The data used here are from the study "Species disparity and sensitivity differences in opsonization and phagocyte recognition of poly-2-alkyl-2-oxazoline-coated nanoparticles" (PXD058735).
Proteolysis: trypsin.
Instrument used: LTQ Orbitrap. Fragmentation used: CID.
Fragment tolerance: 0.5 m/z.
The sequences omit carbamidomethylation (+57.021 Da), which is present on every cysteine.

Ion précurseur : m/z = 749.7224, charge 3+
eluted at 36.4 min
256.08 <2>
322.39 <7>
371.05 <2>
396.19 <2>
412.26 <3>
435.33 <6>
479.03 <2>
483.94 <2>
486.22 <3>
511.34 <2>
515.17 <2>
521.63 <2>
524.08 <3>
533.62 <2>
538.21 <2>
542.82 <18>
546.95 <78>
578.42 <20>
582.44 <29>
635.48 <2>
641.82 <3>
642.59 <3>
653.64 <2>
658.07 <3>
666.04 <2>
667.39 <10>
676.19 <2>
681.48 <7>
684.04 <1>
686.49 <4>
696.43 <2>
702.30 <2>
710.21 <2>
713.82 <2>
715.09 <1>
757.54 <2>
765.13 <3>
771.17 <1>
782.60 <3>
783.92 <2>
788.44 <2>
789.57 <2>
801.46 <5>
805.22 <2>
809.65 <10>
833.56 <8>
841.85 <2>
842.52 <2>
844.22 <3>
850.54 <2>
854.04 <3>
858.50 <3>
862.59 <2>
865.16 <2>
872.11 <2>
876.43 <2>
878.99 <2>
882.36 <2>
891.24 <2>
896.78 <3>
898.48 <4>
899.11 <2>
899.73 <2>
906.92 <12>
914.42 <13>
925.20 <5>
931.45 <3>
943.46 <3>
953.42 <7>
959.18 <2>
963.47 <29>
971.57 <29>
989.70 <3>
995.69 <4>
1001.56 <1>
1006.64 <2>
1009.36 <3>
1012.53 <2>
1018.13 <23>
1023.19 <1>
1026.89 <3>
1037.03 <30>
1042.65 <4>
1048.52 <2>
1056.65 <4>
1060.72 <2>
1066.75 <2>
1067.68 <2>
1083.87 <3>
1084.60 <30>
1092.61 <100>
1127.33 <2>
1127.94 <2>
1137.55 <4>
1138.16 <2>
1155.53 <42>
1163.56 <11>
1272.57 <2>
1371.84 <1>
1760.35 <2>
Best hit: IVEGSDAEIGLAPWQVM[Oxidation]IFR - secure
PTMs: oxidation on M17
Monoisotopic mass: 2246.1405 Da
Precursor error: +2.1 ppm
Observed mass: 2246.145 Da
Peak labels:
322.39,y(2)
435.33,y(3)
542.82,b(11)^2
546.95,y(8)^2
578.42,b(12)^2
582.44,y(4)
667.39,y(11)^2
681.48,y(5)
801.46,b(8)
809.65,y(6)
833.56,b(16)^2
906.92,b(17)^2
914.42,b(9)
925.20,y(16)^2
963.47,b(18)^2
971.57,b(10)
995.69,y(7)
1018.13,y(18)^2
1037.03,b(19)^2
1084.60,b(11)
1092.61,y(8)
1155.53,b(12)
1163.56,y(9)